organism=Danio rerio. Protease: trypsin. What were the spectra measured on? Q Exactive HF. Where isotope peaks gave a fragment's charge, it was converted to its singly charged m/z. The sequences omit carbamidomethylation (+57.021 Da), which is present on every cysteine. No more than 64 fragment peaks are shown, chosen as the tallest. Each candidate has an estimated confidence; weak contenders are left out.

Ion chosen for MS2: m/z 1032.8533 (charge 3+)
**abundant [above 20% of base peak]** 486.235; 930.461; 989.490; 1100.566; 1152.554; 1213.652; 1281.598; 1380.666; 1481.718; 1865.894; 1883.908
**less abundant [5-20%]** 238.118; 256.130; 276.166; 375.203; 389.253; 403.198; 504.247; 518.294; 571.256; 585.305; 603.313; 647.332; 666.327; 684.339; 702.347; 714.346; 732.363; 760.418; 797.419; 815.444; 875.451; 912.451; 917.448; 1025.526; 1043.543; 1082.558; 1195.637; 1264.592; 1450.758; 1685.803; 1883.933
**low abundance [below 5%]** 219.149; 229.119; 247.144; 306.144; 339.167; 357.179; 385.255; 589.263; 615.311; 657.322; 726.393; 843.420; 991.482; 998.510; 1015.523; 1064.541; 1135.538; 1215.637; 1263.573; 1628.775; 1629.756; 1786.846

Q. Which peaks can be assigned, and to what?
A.
276.166 → y2 +TR
389.253 → y3 +L
518.294 → y4 +E
647.332 → y5 +E
760.418 → y6 +L
875.451 → y7 +D
989.490 → y8 +N
1152.554 → y9 +Y
1281.598 → y10 +E
1380.666 → y11 +V
1481.718 → y12 +T
1628.775 → y13 +F
1685.803 → y14 +G
1786.846 → y15 +T
1883.908 → y16 +P
256.130 → b3 +SPA
357.179 → b4 +T
589.263 → b6 +MT
702.347 → b7 +I
815.444 → b8 +L
930.461 → b9 +D
1043.543 → b10 +I
1100.566 → b11 +G
1213.652 → b12 +I
486.235 → y8-18(2+)
1135.538 → y9-17
1263.573 → y10-18
732.363 → y12-18(2+)
1865.894 → y16-18
238.118 → b3-18
339.167 → b4-18
571.256 → b6-18
684.339 → b7-18
797.419 → b8-18
912.451 → b9-18
1025.526 → b10-18
1082.558 → b11-18
1195.637 → b12-18
1450.758 → b15-18
229.119 → internal LD
306.144 → internal TGF
403.198 → internal PTGF
504.247 → internal PTGFT
603.313 → internal PTGFTV

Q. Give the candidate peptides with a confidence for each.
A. {"SPATMTILDIGIPTGFTVEYNDLEELTR": 0.99}

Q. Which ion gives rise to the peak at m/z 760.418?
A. Identity of m/z 760.418: y6 - the last 6 residues (LEELTR), charge 1+.

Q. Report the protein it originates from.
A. Complement C3a.1 precursor (c3a.1, A0A8M1P7C1), residues 1378 to 1405.

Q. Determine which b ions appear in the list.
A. b3, b4, b6, b7, b8, b9, b10, b11 and b12.